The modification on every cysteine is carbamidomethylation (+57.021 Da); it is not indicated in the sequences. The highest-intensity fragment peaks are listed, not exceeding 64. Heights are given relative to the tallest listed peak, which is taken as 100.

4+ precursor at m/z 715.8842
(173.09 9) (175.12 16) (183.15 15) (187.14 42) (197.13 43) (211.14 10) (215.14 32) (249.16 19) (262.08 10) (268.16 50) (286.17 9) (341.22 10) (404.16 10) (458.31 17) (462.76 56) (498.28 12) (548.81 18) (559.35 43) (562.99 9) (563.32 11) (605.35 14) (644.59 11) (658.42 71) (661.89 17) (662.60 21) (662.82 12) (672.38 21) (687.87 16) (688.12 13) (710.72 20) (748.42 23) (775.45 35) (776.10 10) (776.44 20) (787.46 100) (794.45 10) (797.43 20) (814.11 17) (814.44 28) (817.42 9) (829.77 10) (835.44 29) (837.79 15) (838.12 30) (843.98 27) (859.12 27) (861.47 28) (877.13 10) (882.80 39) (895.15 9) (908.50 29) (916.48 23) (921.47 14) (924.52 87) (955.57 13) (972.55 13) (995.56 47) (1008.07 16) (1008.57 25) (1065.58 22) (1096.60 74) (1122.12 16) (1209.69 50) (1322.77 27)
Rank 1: LTAANM[Oxidation]LDAKEHGAVILTAHEVTGLIR
Reliability: 0.99
Could also be: -
Modifications: oxidation on M6; Formula: C124H210N36O39S; Calculated monoisotopic mass: 2859.5277 Da; Bonds covered: 22 of 26; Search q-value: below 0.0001; Measured neutral mass: 2859.508 Da; Residues the ladder does not order: G13-V15, G24-I26
Identified fragments: 173.09 = internal TA, 175.12 = y1, 187.14 = a2, 197.13 = b2-H2O, 215.14 = b2, 262.08 = internal NM[Oxidation], 268.16 = b3-H2O, 286.17 = b3, 341.22 = internal GAVI, 404.16 = internal AANM[Oxidation], 458.31 = y4, 462.76 = y8++, 498.28 = y9++, 548.81 = y10++, 559.35 = y5, 562.99 = y16+++, 563.32 = y16+++ isotope, 605.35 = y11++, 644.59 = y24++++, 658.42 = y6, 661.89 = y12++, 672.38 = y19+++, 710.72 = y20+++, 748.42 = y21+++, 775.45 = y15++, 787.46 = y7, 797.43 = y22+++, 817.42 = b16-H2O++, 835.44 = y23+++, 843.98 = y16++, 859.12 = y24+++, 882.80 = y25+++, 908.50 = y17++, 916.48 = y26+++, 924.52 = y8, 972.55 = y18++, 995.56 = y9, 1008.07 = y19++, 1008.57 = y19++ isotope, 1065.58 = y20++, 1096.60 = y10, 1122.12 = y21++, 1209.69 = y11, 1322.77 = y12

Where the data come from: Digestion: trypsin. Acquisition: HCD on Orbitrap Fusion Lumos.